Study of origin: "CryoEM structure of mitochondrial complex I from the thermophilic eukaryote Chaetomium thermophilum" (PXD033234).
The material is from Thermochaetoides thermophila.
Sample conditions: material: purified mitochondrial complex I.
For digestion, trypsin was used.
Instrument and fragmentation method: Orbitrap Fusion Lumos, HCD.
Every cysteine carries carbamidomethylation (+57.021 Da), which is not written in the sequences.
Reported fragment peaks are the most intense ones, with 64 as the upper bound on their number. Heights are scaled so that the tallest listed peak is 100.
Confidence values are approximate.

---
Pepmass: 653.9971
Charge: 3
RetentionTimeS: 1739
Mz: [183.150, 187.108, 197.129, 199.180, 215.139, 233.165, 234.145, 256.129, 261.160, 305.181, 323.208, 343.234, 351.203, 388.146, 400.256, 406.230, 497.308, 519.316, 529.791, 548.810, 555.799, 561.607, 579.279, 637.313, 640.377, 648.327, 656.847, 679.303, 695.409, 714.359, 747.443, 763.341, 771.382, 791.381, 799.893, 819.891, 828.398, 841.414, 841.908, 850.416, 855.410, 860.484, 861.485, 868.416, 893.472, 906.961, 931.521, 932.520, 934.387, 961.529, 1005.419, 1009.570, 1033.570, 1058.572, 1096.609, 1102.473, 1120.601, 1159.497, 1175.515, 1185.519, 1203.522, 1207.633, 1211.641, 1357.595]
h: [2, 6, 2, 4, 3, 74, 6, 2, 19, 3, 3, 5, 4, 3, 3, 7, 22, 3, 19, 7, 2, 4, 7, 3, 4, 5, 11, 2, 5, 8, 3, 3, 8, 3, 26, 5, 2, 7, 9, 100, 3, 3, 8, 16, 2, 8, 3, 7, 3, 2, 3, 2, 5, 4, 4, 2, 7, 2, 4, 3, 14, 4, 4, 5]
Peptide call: FITGNDTDSSRAPTPGPVK 99%
Modifications: none
Elemental formula: C84H134N24O30
Intensity explained: 65%
Protein match: Exocyst complex component Sec8 (CTHT_0061930, G0SE01)
Species: Chaetomium thermophilum
Neutral mass: 1958.969 Da
Residues whose order the peaks leave open: S10-A12, P13-T14, P17-K19
Identified fragments:
197.13 int(PV)
215.14 int(IT)
233.17 a2
256.13 int(TPG)
261.16 b2
343.23 y3
351.20 int(PGPV)
388.15 int(TGND)
400.26 y4
497.31 y5
548.81 y11(2+)
648.33 parent-17(3+)
656.85 y13(2+)
695.41 y7
714.36 y14(2+)
771.38 y15(2+)
791.38 y16-17(2+)
799.89 y16(2+)
841.41 y17-18(2+)
841.91 y17-17(2+)
850.42 y17(2+)
906.96 y18(2+)
934.39 b9-17
1009.57 y10
1096.61 y11
1211.64 y12